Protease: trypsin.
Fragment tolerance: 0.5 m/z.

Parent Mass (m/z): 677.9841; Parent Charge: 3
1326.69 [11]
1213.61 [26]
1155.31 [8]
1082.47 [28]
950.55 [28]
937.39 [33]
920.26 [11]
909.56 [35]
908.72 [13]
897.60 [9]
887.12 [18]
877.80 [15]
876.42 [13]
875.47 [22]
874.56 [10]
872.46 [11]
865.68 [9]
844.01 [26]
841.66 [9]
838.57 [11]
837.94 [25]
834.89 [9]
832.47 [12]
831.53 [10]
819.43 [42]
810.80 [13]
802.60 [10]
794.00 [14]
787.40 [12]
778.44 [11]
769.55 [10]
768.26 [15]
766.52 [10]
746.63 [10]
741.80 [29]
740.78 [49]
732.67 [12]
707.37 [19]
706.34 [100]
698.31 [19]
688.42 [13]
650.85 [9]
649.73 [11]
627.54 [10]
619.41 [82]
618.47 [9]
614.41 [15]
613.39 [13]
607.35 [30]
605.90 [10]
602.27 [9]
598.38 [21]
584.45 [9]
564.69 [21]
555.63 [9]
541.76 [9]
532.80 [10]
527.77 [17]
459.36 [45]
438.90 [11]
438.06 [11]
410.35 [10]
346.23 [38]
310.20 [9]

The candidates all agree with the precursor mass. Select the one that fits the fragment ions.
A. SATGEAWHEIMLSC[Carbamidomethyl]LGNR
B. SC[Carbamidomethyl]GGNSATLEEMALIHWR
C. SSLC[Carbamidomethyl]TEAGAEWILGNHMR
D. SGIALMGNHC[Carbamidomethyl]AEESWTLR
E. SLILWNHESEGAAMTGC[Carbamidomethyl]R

Candidate A. The b and y ion matches total 19 for A, 2 for B, 5 for C, 2 for D and 3 for E.

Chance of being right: 99%
Annotated peaks:
706.34  y6
619.41  y5
459.36  y4
819.43  y7
346.23  y3
937.39  y16++
607.35  b11++
1082.47  b10
950.55  y8
844.01  b15++
1213.61  b11
598.38  b11-H2O++
887.12  y15++
794.00  y13++
688.42  y6-H2O
787.40  b14++
778.44  b14-H2O++
872.46  b16++
1326.69  b12
410.35  y7++
834.89  b15-H2O++
541.76  b10++
310.20  y5++